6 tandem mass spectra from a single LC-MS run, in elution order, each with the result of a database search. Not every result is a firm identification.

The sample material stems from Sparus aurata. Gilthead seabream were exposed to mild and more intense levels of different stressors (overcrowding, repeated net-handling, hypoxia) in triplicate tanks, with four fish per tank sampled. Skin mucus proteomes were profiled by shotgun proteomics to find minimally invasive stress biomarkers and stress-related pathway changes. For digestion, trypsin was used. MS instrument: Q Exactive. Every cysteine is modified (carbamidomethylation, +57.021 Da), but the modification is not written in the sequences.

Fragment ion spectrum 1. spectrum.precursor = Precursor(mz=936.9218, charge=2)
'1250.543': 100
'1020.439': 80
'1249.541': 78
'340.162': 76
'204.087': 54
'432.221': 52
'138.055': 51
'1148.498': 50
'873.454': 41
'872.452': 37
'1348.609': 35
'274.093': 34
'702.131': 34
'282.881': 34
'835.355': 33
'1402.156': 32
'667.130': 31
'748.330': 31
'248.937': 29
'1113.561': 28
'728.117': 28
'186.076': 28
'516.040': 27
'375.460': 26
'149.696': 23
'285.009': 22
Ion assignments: y12 13C at 1250.543 | y10 at 1020.439 | y12 at 1249.541 | int PNQ at 340.162 | y4 at 432.221 | y11 at 1148.498 | y13 at 1348.609 | y8 at 835.355 | y7 at 748.330
Peptide candidates:
- NAPNQVTQGQSSNDGAER | fairly confident
Mods: none | Calculated monoisotopic mass: 1871.8358 Da | Share of listed intensity explained: 49% | Source protein: Mucin-5AC-like (LOC115574765, A0A671YMJ9) | Protein's organism: Sparus aurata

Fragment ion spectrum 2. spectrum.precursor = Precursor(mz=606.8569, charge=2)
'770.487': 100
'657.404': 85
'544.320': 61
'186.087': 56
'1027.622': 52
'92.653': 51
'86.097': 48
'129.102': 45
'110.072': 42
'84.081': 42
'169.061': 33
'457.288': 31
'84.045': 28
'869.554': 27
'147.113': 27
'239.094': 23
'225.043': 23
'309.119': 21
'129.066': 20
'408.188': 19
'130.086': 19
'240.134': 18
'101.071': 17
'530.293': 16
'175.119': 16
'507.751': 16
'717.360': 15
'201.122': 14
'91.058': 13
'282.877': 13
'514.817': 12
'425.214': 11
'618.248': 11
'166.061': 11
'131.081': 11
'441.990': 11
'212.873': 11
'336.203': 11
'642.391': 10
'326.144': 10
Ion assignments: y7 at 770.487 | y6 at 657.404 | y5 at 544.320 | b2 at 186.087 | y10 at 1027.622 | imm. L/I at 86.097 | y1-H2O at 129.102 | imm. K-NH3 at 84.081 | b2-NH3 at 169.061 | y4 at 457.288 | imm. Q-NH3 at 84.045 | y8 at 869.554 | y1 at 147.113 | y1-NH3 at 130.086 | imm. Q at 101.071 | int TV at 201.122 | b5-H2O at 425.214 | b4-H2O at 326.144
Peptide candidates:
- GQGTVLLSGPRK | confident
Mods: none | Calculated monoisotopic mass: 1211.6986 Da | Share of listed intensity explained: 64% | Source protein: Ribosomal protein L18 (RPL18, A0A671XAA5) | Protein's organism: Sparus aurata

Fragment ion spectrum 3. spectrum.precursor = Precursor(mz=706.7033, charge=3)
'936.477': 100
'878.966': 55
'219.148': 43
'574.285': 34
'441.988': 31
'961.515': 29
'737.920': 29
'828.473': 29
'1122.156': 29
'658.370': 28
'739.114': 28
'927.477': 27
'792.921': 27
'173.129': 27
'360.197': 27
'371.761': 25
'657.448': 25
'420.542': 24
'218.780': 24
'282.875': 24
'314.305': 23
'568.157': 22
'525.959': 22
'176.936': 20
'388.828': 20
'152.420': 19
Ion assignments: y17 2+ at 936.477 | y16 2+ at 878.966 | a2 at 219.148 | y17-H2O 2+ at 927.477 | y14 2+ at 792.921 | y3 at 360.197
Peptide candidates:
- VFDATTDNARLVLNIDNAR | tentative

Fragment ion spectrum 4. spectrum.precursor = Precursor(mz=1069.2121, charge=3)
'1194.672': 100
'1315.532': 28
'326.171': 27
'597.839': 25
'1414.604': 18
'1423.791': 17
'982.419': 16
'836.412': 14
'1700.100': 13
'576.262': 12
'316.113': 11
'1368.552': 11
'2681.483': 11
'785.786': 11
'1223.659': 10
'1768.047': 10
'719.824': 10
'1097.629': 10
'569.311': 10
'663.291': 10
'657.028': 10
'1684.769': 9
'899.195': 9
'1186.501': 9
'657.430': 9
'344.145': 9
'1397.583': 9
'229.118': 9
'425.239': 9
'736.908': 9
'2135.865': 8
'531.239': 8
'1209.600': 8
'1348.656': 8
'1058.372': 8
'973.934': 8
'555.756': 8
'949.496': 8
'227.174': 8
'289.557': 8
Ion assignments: y11 at 1194.672 | int VEP at 326.171 | y11 2+ at 597.839 | b9 at 982.419 | b13 2+ at 719.824 | y10 at 1097.629 | b15 at 1684.769 | y6 at 657.430 | int LDD at 344.145 | int VVEP at 425.239
Peptide candidates:
- GLHSTNQDELLDDFVVVEPPVEDQGIIVK | tentative

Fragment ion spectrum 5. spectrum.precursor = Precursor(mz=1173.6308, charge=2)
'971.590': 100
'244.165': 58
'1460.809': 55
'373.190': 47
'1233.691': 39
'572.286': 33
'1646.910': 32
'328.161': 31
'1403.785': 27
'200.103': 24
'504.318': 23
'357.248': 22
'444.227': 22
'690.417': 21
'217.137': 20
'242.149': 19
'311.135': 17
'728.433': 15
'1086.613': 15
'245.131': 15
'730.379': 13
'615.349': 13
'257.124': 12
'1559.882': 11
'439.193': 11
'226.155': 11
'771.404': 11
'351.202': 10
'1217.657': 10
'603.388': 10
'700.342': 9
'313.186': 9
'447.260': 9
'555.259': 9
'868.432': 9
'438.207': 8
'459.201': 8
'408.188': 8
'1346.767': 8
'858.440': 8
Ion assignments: y9 at 971.590 | y2 at 244.165 | y14 at 1460.809 | b3 at 373.190 | y11 at 1233.691 | b5 at 572.286 | y16 at 1646.910 | int QAQ at 328.161 | y13 at 1403.785 | int QA at 200.103 | y4 at 504.318 | y3 at 357.248 | b4 at 444.227 | y6 at 690.417 | a2 at 217.137 | int LQ at 242.149 | y10 at 1086.613 | b2 at 245.131 | int PALSVF at 615.349 | int QQ at 257.124 | y15 at 1559.882 | y2-H2O at 226.155 | y5 at 603.388 | b6 at 700.342 | int LQA at 313.186 | int LSVF at 447.260 | b5-NH3 at 555.259 | b8-H2O at 868.432 | y12 at 1346.767
Peptide candidates:
- MLQAQQSVGGIFDPALSVFLPK | confident
Mods: none | Calculated monoisotopic mass: 2345.2453 Da | Share of listed intensity explained: 86% | Source protein: Desmoplakin b (LOC115591463, A0A671W225) | Protein's organism: Sparus aurata

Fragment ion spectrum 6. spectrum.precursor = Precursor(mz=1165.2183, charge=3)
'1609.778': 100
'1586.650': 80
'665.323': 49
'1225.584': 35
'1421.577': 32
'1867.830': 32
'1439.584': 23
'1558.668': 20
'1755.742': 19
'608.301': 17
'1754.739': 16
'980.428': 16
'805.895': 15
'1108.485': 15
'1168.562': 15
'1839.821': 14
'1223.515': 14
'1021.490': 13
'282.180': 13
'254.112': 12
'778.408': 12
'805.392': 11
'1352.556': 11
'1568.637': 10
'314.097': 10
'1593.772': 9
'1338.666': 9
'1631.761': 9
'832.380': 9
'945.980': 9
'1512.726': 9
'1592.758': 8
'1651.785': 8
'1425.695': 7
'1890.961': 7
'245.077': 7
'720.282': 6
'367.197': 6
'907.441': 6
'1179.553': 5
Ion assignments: y15 at 1609.778 | b13-NH3 at 1586.650 | y6 at 665.323 | y11 at 1225.584 | b16-NH3 at 1867.830 | b12-NH3 at 1439.584 | b15-NH3 13C at 1755.742 | y5 at 608.301 | b15-NH3 at 1754.739 | b8-NH3 at 980.428 | y15 2+ 13C at 805.895 | b9-NH3 at 1108.485 | y10 at 1168.562 | b10-NH3 at 1223.515 | y9 at 1021.490 | int PAL at 282.180 | y7 at 778.408 | y15 2+ at 805.392 | b11-NH3 at 1352.556 | y29 2+ at 1593.772 | y12 at 1338.666 | b7-H2O at 832.380 | y18 2+ at 945.980 | y14 at 1512.726 | y13 at 1425.695 | y18 at 1890.961 | int DE at 245.077 | b6-NH3 at 720.282 | y8 at 907.441
Peptide candidates:
- CFESGRLFQDESFPALPSSLGFNELGPNSYK | fairly confident
Mods: only the fixed ones | Calculated monoisotopic mass: 3492.6296 Da | Share of listed intensity explained: 81%